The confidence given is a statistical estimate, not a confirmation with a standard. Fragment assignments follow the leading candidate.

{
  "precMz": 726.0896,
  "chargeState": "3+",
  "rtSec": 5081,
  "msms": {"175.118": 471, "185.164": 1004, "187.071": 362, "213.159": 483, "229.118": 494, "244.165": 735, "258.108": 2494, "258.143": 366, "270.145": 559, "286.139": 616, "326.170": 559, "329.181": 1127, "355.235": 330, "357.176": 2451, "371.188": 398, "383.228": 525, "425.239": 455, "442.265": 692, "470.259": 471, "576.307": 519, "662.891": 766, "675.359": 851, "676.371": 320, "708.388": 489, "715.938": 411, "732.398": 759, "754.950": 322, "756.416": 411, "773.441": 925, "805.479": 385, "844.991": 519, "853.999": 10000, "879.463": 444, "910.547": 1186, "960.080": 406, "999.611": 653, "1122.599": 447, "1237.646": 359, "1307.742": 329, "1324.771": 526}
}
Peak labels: 175.118 = y1; 185.164 = VI-28 internal; 187.071 = GE internal; 213.159 = VI internal; 229.118 = EV internal; 258.108 = b3; 270.145 = PTA internal; 286.139 = GEV internal; 326.170 = PLD internal; 329.181 = a4; 357.176 = b4; 383.228 = IPTA internal; 442.265 = a5; 470.259 = b5; 662.891 = y11(2+); 754.950 = y13(2+); 756.416 = y6-17; 773.441 = y6; 805.479 = y14(2+); 844.991 = y15-18(2+); 853.999 = y15(2+); 910.547 = y16(2+); 960.080 = y17(2+); 999.611 = y8; 1307.742 = y11-17; 1324.771 = y11
Rank 1: AGEVIPTALPLDLIPPTFRR
Match confidence: 0.90
Formula: C101H166N26O27 | Precursor mass error: +2.5 ppm | Explained intensity: 81% | Measured neutral mass: 2175.247 Da

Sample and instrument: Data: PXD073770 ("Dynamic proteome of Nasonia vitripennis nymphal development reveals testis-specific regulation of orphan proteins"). The biological material was derived from Nasonia vitripennis. The protein sample was treated with trypsin for digestion. Mass spectrometer used: Q Exactive HF.